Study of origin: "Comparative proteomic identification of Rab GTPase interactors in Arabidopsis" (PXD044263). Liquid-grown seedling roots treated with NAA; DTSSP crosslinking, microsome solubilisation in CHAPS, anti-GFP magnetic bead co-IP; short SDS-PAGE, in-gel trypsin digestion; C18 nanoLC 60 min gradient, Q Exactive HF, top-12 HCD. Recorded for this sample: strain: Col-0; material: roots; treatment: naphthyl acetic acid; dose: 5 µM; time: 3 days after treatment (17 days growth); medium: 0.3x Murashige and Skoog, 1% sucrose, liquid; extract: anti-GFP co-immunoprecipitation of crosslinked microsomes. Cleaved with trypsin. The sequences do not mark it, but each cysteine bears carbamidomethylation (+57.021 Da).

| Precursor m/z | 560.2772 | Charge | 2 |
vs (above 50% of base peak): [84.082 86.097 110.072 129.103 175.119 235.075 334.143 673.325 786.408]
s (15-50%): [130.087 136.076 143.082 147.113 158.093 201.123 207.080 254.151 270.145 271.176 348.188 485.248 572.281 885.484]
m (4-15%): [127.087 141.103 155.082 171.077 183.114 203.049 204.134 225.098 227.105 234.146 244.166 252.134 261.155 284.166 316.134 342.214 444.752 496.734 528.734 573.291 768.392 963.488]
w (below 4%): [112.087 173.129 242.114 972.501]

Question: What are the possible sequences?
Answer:
1. M(ox)SVLTSHSGGK, probability 99%

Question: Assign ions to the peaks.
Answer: 84.082 is immonium K-NH3, 86.097 is immonium L/I, 110.072 is immonium H, 129.103 is y1-H2O, 130.087 is y1-NH3, 147.113 is y1, 171.077 is b2-CH4SO, 204.134 is y2, 207.080 is a2, 225.098 is SH internal, 235.075 is b2, 261.155 is y3, 270.145 is b3-CH4SO, 316.134 is b3-H2O, 334.143 is b3, 348.188 is y4, 485.248 is y5, 572.281 is y6, 673.325 is y7, 768.392 is y8-H2O, 786.408 is y8, 885.484 is y9, 972.501 is y10